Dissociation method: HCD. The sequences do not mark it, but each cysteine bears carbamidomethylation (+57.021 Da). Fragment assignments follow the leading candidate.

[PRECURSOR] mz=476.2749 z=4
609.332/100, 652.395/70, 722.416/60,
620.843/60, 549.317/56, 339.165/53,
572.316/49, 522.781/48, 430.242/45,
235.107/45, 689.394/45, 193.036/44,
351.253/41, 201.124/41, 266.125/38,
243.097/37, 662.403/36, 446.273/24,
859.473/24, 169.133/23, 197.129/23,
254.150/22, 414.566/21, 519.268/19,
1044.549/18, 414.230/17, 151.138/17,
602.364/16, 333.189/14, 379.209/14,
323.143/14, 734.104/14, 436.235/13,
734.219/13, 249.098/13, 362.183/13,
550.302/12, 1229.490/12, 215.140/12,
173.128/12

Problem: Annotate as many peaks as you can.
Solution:
  333.189 y_3 +SAR
  446.273 y_4 +L
  609.332 y_5 +Y
  722.416 y_6 +I
  859.473 y_7 +H
  430.242 y_7^2
  1044.549 y_9 +GQ
  522.781 y_9^2
  572.316 y_10^2 +V
  620.843 y_11^2 +P
  414.230 y_11^3
  266.125 b_2 +QH
  379.209 b_3 +I
  549.317 b_5 +LG
  662.403 b_6 +L
  249.098 b_2-17
  362.183 b_3-17
  169.133 int PV-28
  173.128 int LS-28
  197.129 int PV
  201.124 int LS
  254.150 int PVG
  323.143 int GQH
  519.268 int PVGQH
  414.566 y_11^3 13C

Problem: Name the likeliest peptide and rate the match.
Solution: {"QHILGLPVGQHIYLSAR": "secure"}

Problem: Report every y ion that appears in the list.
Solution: y3, y4, y5, y6, y7, y9, y10 and y11.